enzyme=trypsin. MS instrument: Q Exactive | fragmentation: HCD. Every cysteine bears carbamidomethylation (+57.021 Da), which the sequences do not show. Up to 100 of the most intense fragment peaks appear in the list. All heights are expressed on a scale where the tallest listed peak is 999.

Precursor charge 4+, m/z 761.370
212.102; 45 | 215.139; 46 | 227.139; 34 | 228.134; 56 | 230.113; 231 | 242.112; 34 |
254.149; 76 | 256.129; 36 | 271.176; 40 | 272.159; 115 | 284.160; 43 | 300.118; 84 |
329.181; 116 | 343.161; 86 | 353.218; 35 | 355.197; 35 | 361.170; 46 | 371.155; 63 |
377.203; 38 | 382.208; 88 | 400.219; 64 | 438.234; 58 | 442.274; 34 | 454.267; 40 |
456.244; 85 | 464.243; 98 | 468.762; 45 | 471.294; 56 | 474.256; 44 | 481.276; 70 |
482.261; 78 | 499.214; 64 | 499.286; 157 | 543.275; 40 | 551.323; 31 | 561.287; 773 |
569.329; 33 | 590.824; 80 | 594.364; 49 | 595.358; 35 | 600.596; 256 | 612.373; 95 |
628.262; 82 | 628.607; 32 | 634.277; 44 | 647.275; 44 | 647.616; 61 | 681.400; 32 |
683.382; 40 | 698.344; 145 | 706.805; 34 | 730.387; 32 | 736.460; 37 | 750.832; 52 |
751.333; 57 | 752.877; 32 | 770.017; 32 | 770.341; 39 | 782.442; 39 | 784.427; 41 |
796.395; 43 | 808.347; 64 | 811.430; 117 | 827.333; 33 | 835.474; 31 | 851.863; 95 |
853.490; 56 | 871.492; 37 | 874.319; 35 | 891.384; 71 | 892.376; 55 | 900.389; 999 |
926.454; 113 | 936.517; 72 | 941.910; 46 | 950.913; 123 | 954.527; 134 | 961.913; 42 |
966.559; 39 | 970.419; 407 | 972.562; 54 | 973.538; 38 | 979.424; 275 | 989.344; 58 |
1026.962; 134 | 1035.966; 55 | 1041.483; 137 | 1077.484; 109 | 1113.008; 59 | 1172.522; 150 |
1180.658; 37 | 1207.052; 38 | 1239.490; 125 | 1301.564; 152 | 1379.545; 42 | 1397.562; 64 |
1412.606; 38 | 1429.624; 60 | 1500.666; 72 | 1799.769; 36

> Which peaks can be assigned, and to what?
* 900.389 = y16(2+)
* 561.287 = y5
* 970.419 = y18-18(2+)
* 979.424 = y18(2+)
* 600.596 = y16(3+)
* 230.113 = internal TQ
* 499.286 = b5
* 1301.564 = y11
* 1172.522 = y10
* 698.344 = y6
* 1041.483 = y9
* 954.527 = b10-18
* 1026.962 = y19-18(2+)
* 950.913 = y17(2+)
* 811.430 = y7
* 329.181 = internal TQV
* 272.159 = b3
* 926.454 = y8
* 1077.484 = y20-18(2+)
* 851.863 = y15(2+)
* 612.373 = b6
* 382.208 = b4-18
* 343.161 = internal GTPS
* 300.118 = internal PSD
* 482.261 = b5-17
* 254.149 = b3-18
* 1500.666 = y13
* 891.384 = y16-18(2+)
* 481.276 = b5-18
* 808.347 = y14(2+)
* 400.219 = b4
* 499.214 = internal PSDAQ
* 371.155 = internal PSDA
* 1429.624 = y12
* 1113.008 = y21-18(2+)
* 751.333 = y13(2+) iso1
* 471.294 = a5
* 228.134 = internal QV
* 1035.966 = y19(2+)
* 750.832 = y13(2+)
* 594.364 = b6-18
* 361.170 = internal STAT
* 941.910 = y17-18(2+)
* 215.139 = internal LT
* 212.102 = internal TQ-18
* 634.277 = y17(3+)
* 543.275 = y5-18
* 782.442 = b8-18
* 1207.052 = y23-18(2+)
* 1412.606 = y12-17
* 377.203 = y3
* 871.492 = b9
* 256.129 = internal GTP
* 1799.769 = y16
* 706.805 = y12-17(2+)

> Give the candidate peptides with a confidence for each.
GLTQVLSTATLGTPSDAQEMDDLHPSTEK
Posterior probability: 99%

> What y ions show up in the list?
y3, y5, y6, y7, y8, y9, y10, y11, y12, y13, y14, y15, y16, y17, y18 and y19.

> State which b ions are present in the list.
b3, b4, b5, b6 and b9.

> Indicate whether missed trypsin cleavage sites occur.
It has none.